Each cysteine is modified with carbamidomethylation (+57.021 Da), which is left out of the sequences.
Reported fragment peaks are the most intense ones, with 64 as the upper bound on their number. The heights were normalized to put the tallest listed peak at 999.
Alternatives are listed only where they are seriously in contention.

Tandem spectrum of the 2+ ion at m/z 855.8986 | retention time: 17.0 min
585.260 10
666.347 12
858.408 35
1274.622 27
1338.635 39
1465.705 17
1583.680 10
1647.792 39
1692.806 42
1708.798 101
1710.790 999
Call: (+42.01)-SDKPDM(+15.99)AEIEKFDK, possible
Neutral mass: 1709.783 Da
Labelled peaks:
- 585.260: b5+
- 666.347: y5+
- 1274.622: y11-CH4SO+
- 1338.635: y11+
- 1710.790: parent+

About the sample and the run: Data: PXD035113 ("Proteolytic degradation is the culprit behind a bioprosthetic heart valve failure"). Sample origin: Homo sapiens. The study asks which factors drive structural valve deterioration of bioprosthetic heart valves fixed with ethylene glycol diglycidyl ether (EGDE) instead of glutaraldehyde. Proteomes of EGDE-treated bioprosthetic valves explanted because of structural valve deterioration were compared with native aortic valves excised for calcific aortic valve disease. Proteins were proteolysed with trypsin. Instrument used: maXis.